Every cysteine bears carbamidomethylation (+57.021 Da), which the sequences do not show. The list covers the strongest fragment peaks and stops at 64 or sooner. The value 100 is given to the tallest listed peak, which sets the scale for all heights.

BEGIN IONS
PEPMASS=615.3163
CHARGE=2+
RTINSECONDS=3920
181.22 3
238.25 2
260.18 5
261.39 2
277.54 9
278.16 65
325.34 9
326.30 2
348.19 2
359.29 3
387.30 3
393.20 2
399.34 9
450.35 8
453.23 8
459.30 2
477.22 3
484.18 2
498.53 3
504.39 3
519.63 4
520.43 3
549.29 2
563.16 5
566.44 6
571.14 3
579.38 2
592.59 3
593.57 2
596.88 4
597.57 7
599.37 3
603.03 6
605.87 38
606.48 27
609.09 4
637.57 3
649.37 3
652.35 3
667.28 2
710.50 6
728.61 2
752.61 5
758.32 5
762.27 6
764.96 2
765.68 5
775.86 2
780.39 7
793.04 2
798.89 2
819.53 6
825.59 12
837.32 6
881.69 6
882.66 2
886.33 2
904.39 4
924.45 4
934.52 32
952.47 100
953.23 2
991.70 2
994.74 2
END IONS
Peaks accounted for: {"y1": 181.22, "y3": 393.20, "y4": 450.35, "y6": 710.50, "y7": 825.59, "b6": 667.28, "b7": 780.39, "b8": 837.32, "b9": 952.47, "y2-H2O": 260.18, "b4-H2O": 387.30, "b6-H2O": 649.37, "b8-H2O": 819.53, "b9-H2O": 934.52, "y2 or a3": 278.16, "prec-H2O(2+)": 605.87}
Candidates, best first:
  FGTVDFLGDPR(+6.02), 99%
Mods: a heavy SILAC label on R11 | Theoretical neutral mass: 1228.6184 Da | Explained intensity: 60% | Bond coverage: 7 of 10 | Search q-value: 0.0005 | Source protein: Liver carboxylesterase 1 (Ces1, Q8VCC2) | Location: 302-312 | Observed mass: 1228.618 Da

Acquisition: The sample was sourced from Mus musculus. Sample details: strain: TtT/GF; material: cultured cells; silac mix: vehicle (light) and SB431542 TGFβ receptor I inhibitor (heavy); fraction: fraction 3. Proteolysis was carried out with trypsin. Spectra from LTQ Orbitrap. Fragments were measured at unit resolution, so match them within 0.5 m/z.